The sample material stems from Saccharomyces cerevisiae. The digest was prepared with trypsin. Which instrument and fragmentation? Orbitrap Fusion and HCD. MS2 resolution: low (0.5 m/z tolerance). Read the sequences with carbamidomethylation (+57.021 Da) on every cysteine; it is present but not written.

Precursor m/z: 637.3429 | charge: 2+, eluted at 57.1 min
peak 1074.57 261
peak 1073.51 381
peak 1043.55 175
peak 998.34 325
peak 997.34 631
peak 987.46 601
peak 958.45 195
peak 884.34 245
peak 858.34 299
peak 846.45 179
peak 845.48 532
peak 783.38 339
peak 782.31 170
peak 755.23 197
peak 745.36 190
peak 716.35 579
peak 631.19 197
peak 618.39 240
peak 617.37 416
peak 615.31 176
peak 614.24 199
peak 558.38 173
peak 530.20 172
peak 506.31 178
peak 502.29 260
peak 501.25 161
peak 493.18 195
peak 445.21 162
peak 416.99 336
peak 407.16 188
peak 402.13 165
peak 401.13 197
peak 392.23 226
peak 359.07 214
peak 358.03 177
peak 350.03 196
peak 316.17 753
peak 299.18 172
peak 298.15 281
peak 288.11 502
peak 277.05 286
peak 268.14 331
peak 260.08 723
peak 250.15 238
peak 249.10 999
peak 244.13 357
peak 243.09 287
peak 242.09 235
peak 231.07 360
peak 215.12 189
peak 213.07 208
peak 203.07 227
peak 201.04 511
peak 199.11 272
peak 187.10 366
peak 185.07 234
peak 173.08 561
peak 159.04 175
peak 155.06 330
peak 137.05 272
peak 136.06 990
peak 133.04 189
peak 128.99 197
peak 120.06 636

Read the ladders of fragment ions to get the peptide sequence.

Neutral mass 1272.671 Da (precursor m/z 637.3429, 2+).

The y series is read from the C-terminus and starts from water plus a proton (19.018):
y 155.06: +136.04 = an unassigned stretch
y 268.14: +113.08 = L/I
y 530.20: +262.06 = tentatively D + F, or D + M(+15.99), or M + M, or V + Y, order unknown
y 617.37: +87.17 = S
y 716.35: +98.98 = V
y 845.48: +129.13 = E
y 958.45: +112.97 = L/I
y 1073.51: +115.06 = D
Last y -> MH+ (whole peptide): 200.17 = tentatively A + E, or L/I + S, or T + V, order unknown

From the N-terminus, the b series, with one proton (1.007) as its origin:
b2 201.04: +200.03 = tentatively A + E, or L/I + S, or T + V, order unknown
b3 316.17: +115.13 = D
b5 558.38: +242.21 = tentatively E + L/I, or K/Q + N, order unknown

That gives [200.03 Da]DLEVS[262.06 Da]L[136.04 Da]; these steps do not settle the rest. L stands for leucine or isoleucine, which have the same mass.

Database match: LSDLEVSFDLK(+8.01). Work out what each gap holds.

LS accounts for the 200.03 gap (calc. 200.116).
FD accounts for the 262.06 gap (calc. 262.095).
K(+8.01) accounts for the 136.04 gap (calc. 136.109).
Total: 1272.669 Da calculated, 1272.671 Da from the precursor.

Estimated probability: 99%
Ions assigned: 120.06 (imm F), 155.06 (y1), 173.08 (a2), 201.04 (b2), 268.14 (y2), 288.11 (a3), 298.15 (b3-H2O), 316.17 (b3), 401.13 (a4), 530.20 (y4), 558.38 (b5), 617.37 (y5), 716.35 (y6), 845.48 (y7), 846.45 (y7 M+1), 958.45 (y8), 1073.51 (y9), 1074.57 (y9 M+1)